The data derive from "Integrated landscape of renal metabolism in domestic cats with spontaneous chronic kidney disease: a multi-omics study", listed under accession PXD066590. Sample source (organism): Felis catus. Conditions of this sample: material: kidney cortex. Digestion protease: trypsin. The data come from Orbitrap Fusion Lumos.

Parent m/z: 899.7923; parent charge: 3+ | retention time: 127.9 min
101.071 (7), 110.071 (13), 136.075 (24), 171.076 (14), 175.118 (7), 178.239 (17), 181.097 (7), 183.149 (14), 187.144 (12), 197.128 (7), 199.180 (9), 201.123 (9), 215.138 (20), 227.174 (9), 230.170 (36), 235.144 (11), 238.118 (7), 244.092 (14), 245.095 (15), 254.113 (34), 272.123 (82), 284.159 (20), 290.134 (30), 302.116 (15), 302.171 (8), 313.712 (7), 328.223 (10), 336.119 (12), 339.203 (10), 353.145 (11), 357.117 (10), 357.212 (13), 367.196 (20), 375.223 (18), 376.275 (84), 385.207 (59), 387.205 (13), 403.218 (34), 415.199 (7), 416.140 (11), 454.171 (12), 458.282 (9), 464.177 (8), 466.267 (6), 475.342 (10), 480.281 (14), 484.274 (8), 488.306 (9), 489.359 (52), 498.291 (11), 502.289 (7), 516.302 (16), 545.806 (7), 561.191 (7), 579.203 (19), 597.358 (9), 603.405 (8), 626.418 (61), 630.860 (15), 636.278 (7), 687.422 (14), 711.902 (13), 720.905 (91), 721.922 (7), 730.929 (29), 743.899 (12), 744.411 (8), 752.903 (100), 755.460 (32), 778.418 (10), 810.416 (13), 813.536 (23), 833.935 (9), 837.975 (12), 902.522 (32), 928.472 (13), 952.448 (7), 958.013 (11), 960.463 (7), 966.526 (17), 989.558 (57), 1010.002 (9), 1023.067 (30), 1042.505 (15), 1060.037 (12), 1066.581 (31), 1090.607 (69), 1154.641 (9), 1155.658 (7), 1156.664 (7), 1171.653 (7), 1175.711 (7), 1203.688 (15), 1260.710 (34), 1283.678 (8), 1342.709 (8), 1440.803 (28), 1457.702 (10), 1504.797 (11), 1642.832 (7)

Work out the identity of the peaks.
y1+ +K[TMT6plex] 376.275 | y2+ +L 489.359 | y3+ +H 626.418 | y3++ 313.712 | y4+ +E 755.460 | y5+ +F 902.522 | y6+ +S 989.558 | y7+ +T 1090.607 | y7++ 545.806 | y8+ +L 1203.688 | y9+ +G 1260.710 | y9++ 630.860 | y11+ +PM[Oxidation] 1504.797 | y11++ 752.903 | y12++ +D 810.416 | y15++ +GDQ 960.463 | b3+ +TST 290.134 | b4+ +L 403.218 | b5+ +I 516.302 | y11-CH4SO+ 1440.803 | y11-CH4SO++ 720.905 | y11-H2O++ 743.899 | y12-CH4SO++ 778.418 | y15-CH4SO++ 928.472 | b2-H2O+ 171.076 | b3-H2O+ 272.123 | b4-H2O+ 385.207 | b5-H2O+ 498.291 | b6-H2O+ 597.358 | a4+ 375.223 | a5+ 488.306 | int(TL-CO) 187.144 | int(TL-H2O) 197.128 | int(LI-CO) 199.180 | int(TL) 215.138 | int(LI) 227.174 | int(DQ) 244.092 | int(PM[Oxidation]) 245.095 | int(STL-H2O) 284.159 | int(PM[Oxidation]G) 302.116 | int(STL) 302.171 | int(TLI) 328.223 | int(YGD) 336.119 | int(PM[Oxidation]GL) 415.199 | int(GDQD) 416.140 | int(YGDQ) 464.177 | imm. Q 101.071 | imm. H 110.071 | imm. Y 136.075 | tag ion 230.170

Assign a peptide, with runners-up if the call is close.
TSTLIVYGDQDPM[Oxidation]GLTSFEHLK[TMT6plex], very likely

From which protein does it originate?
Putative protein-lysine deacylase ABHD14B (ABHD14B, A0ABI8A1N4), residues 152 to 173.

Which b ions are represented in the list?
b3, b4 and b5.

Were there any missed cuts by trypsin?
None were missed.

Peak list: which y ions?
y1, y2, y3, y4, y5, y6, y7, y8, y9, y11, y12 and y15.